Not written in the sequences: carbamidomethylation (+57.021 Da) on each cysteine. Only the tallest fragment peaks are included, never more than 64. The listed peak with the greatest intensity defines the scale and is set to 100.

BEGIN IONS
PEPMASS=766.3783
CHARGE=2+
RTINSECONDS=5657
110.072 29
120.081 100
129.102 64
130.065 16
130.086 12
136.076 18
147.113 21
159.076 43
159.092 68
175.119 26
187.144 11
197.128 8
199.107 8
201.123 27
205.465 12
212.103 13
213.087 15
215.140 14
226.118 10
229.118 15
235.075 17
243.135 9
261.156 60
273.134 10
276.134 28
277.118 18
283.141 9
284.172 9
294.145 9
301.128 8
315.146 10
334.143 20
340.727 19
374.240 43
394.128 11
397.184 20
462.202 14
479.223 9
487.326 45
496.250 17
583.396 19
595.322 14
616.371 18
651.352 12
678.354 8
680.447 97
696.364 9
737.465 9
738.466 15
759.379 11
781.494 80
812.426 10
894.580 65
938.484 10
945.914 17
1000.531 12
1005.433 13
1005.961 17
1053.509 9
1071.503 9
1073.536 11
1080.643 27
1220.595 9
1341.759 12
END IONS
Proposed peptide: NPNAVVTLENWQF, 90%
Chemical formula: C70H102N18O21
Calculated mass: 1530.7467 Da
Intensity explained: 24%
Backbone bonds with an ion: 7 of 12
Organism: Homo sapiens
Cleavage: one end was not made by the enzyme
Annotation:
imm. F	120.081
imm. W	159.092
b2	212.103
y2-H2O	276.134
y2-NH3	277.118
internal PNA	283.141
y2	294.145
b4	397.184
b5-NH3	479.223
b5	496.250
b6	595.322
b7-H2O	678.354
b7	696.364
b9	938.484
b11-H2O	1220.595

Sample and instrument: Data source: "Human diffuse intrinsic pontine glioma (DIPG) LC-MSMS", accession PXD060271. Taxon: Homo sapiens. Recorded for this sample: material: cells; extract: anti-Flag immunoprecipitation. Digestion of the proteins employed trypsin. Instrument used: Q Exactive HF. Fragmentation used: HCD.